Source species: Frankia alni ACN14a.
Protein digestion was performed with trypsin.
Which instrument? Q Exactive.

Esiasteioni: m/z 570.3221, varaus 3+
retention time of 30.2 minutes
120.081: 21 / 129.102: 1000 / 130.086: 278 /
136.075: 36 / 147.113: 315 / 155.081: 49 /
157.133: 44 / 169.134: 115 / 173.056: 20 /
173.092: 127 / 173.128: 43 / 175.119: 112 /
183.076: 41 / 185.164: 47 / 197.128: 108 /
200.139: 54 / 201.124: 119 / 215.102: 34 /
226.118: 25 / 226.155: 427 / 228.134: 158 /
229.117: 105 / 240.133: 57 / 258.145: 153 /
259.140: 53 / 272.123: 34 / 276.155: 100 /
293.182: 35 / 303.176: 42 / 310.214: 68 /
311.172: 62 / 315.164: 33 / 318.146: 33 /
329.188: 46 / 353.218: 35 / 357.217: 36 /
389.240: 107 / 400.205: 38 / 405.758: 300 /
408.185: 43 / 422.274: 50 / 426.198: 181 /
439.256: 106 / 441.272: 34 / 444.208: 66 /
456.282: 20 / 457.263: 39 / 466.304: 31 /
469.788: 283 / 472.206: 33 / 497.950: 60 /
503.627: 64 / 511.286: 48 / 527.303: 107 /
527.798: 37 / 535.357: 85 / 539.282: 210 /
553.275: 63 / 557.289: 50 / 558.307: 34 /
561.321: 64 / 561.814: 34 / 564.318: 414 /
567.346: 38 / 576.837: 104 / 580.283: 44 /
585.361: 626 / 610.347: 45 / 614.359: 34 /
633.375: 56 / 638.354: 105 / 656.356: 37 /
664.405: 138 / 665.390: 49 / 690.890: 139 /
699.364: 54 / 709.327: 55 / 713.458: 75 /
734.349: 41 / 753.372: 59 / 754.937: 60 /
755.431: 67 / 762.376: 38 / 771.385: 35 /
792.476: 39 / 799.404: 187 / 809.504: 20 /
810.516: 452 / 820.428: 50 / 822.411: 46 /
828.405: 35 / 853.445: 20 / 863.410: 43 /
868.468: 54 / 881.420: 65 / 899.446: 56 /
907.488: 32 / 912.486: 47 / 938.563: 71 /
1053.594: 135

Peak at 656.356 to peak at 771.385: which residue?
Gap of 115.029 observed, consistent with residue mass 115.027 for aspartate (D).

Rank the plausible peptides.
EAKDLVDGAPKPVLEK
Probability correct: 99%
Lower-ranked matches: none

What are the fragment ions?
147.113 y1+
276.155 y2+
389.240 y3+
585.361 y5+
293.182 y5++
713.458 y6+
810.516 y7+
405.758 y7++
441.272 y8++
938.563 y9+
469.788 y9++
1053.594 y10+
527.303 y10++
576.837 y11++
633.375 y12++
690.890 y13++
754.937 y14++
503.627 y14+++
329.188 b3+
444.208 b4+
557.289 b5+
656.356 b6+
771.385 b7+
828.405 b8+
899.446 b9+
129.102 y1-H2O+
130.086 y1-NH3+
258.145 y2-H2O+
567.346 y5-H2O+
183.076 b2-H2O+
311.172 b3-H2O+
426.198 b4-H2O+
539.282 b5-H2O+
638.354 b6-H2O+
753.372 b7-H2O+
881.420 b9-H2O+
173.092 a2+
564.318 prec-H2O+++
169.134 int PV-CO
173.056 int DG
197.128 int PV
200.139 int AK
201.124 int DL-CO
215.102 int VD
226.118 int GAP
226.155 int PK
229.117 int DL
272.123 int VDG
310.214 int PVL
315.164 int AKD
422.274 int PKPV
439.256 int PVLE
456.282 int KDLV
535.357 int PKPVL
664.405 int PKPVLE